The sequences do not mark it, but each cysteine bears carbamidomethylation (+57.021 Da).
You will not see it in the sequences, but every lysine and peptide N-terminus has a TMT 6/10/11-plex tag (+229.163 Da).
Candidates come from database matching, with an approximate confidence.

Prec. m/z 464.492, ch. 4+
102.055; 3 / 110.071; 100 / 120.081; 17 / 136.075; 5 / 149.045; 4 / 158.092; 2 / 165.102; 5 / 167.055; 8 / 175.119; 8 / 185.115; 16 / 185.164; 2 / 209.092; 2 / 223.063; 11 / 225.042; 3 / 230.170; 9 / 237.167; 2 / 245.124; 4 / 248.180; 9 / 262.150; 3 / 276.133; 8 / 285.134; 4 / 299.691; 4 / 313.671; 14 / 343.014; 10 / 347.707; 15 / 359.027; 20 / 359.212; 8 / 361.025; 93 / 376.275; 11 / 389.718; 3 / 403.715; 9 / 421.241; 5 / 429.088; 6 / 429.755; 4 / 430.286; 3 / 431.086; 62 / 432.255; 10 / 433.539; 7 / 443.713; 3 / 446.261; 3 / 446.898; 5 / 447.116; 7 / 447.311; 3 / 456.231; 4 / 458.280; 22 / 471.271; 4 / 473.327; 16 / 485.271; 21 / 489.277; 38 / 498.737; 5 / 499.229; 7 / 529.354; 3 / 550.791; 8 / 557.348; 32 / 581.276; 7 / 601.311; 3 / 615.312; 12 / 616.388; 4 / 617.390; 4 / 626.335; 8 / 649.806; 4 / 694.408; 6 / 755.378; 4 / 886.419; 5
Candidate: EVVHFQMEHGGLSR [0.99]
Molecular formula: C78[13C]4H128N23[15N]O23S
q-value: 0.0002
Marked peaks: 102.055 immonium E; 110.071 immonium H; 120.081 immonium F; 158.092 y1-NH3; 175.119 y1; 230.170 cleaved tag; 245.124 y2-NH3; 262.150 y2; 276.133 internal FQ; 285.134 internal HF; 313.671 y6^2+; 347.707 b4^2+; 359.212 b1; 421.241 b5^2+; 430.286 a2; 432.255 y4; 433.539 y11^3+; 443.713 y8^2+; 456.231 b9^3+; 458.280 b2; 471.271 y5-H2O; 485.271 b6^2+; 489.277 y5; 498.737 y9-H2O^2+; 499.229 y9-NH3^2+; 529.354 a3; 550.791 b7^2+; 557.348 b3; 581.276 y10^2+; 615.312 b8^2+; 626.335 y6; 649.806 y11^2+; 694.408 b4; 755.378 y7; 886.419 y8

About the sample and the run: The sample was prepared from Oceanidesulfovibrio marinus. The digest was prepared with trypsin. MS instrument: Q Exactive Plus | fragmentation: HCD.